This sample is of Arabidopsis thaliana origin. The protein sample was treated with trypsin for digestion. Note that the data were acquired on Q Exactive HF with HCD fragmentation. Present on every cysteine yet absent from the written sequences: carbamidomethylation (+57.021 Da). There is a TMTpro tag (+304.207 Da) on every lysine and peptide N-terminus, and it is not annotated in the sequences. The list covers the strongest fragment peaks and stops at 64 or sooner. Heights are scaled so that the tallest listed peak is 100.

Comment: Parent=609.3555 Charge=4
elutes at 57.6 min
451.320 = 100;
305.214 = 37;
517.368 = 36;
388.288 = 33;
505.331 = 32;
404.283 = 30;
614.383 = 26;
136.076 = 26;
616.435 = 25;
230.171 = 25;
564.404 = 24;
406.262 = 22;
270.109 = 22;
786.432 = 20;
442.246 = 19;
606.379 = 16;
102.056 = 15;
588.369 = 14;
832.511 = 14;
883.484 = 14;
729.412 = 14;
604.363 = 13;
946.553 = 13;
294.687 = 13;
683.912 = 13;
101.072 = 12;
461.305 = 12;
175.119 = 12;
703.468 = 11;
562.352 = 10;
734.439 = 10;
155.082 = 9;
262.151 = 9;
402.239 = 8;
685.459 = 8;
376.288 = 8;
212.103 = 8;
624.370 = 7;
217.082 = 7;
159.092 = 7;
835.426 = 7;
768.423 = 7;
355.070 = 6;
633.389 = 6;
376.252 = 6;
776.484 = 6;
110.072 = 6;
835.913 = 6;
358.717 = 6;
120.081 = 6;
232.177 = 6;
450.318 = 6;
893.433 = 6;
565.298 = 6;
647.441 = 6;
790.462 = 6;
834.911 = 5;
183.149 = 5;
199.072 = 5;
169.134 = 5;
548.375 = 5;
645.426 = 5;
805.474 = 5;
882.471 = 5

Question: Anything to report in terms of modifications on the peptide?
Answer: Yes, report oxidation on M11.

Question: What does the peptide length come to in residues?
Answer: Length: 13 residues.

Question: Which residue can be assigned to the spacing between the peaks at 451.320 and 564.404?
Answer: The gap comes to 113.084. The residue that fits is leucine or isoleucine (L/I), residue mass 113.084.

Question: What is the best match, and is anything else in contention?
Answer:
#1 TVTQAEKLDEM(+15.99)LK, confident, 99%

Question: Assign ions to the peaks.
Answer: 101.072 immonium Q | 102.056 immonium E | 305.214 tag ion | 406.262 b1 | 451.320 y1 | 505.331 b2 | 564.404 y2 | 588.369 b3-H2O | 606.379 b3 | 633.389 internal AEK | 647.441 y3-CH4SO | 683.912 b7++ | 734.439 b4 | 776.484 y4-CH4SO | 790.462 internal EKLD | 805.474 b5

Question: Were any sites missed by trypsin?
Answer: 1, located after K7.

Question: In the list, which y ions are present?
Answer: y1 and y2.